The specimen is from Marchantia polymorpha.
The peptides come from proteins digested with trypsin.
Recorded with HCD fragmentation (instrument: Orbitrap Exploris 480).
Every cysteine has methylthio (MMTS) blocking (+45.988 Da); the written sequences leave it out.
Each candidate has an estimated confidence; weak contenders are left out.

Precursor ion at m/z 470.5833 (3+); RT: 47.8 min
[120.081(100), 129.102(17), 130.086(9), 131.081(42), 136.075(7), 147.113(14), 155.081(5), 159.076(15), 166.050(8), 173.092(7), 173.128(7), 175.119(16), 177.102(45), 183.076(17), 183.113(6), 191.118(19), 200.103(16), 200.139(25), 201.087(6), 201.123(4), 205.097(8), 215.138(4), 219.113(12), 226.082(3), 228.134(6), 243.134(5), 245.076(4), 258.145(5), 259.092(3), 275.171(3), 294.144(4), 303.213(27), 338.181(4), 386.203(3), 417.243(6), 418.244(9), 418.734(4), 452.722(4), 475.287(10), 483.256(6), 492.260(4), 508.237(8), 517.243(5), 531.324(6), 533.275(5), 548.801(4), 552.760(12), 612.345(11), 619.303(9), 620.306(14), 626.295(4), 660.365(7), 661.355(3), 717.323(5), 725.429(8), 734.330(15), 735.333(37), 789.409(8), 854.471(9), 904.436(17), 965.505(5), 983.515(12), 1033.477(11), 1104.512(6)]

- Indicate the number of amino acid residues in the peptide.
  Residue count: 12.

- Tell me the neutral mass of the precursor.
  Computed: 1408.728 Da. Method: (m/z − 1.00728) × 3.

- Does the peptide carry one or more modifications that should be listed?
  No modification to report.

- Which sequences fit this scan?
  - AQNLEELHSLQK	99%

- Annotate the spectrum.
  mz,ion
129.10,y1-H2O
183.08,b2-NH3
200.10,b2
147.11,y1
983.52,y8
612.35,y5
475.29,y4
854.47,y7
130.09,y1-NH3
725.43,y6
483.26,y8-H2O^2
258.15,y2-NH3
965.51,y8-H2O
548.80,y9^2
492.26,y8^2
418.73,y7-H2O^2
275.17,y2

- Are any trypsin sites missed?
  No missed sites.

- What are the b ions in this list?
  b2.

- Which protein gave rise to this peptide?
  phosphoenolpyruvate carboxykinase (ATP) (AXG93_3791s1110, A0A176WQ52), residues 40 to 51.

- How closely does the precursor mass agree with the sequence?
  We calculate m/z 470.5843, so the error is -2.1 ppm.